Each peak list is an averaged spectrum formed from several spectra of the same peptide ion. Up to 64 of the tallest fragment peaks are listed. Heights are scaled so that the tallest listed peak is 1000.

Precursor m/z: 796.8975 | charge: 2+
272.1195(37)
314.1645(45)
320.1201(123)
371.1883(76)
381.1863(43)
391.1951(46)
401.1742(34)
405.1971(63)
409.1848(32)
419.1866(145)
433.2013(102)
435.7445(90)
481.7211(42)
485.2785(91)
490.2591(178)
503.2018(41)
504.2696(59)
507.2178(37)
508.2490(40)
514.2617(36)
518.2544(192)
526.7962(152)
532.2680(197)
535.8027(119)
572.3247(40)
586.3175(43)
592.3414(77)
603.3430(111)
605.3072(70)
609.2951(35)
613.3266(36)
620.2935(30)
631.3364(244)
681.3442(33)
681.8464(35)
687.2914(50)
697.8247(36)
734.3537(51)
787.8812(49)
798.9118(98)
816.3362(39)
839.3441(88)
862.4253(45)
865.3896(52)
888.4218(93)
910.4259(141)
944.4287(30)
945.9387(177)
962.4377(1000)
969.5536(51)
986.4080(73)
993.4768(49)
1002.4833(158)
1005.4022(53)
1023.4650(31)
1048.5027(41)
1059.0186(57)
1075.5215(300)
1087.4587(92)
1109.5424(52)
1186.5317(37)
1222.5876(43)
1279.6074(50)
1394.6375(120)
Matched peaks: 405.1971 [y3]; 605.3072 [y5]; 734.3537 [y6]; 865.3896 [y7]; 433.2013 [y7^2+]; 962.4377 [y8]; 481.7211 [y8^2+]; 1075.5215 [y9]; 1222.5876 [y10]; 1279.6074 [y11]; 1394.6375 [y12]; 697.8247 [y12^2+]; 314.1645 [b3]; 371.1883 [b4]; 518.2544 [b5]; 631.3364 [b6]; 944.4287 [y8-H2O]; 613.3266 [b6-H2O]; 490.2591 [a5]; 603.3430 [a6]; 787.8812 [prec-H2O^2+]; 272.1195 [internal VDG]; 320.1201 [internal DGF]; 419.1866 [internal VDGF]; 687.2914 [internal PMETVE]
Suggested sequence: VVDGFLPMETVEEK
Confidence: 99%
Mods: none
Molecular formula: C71H113N15O24S
Theoretical neutral mass: 1591.7804 Da
Share of listed intensity explained: 55%
Residues the ladder does not order: T10-V11, E12-K14

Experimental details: The specimen is from Zea mays. Which fragmentation method? CID.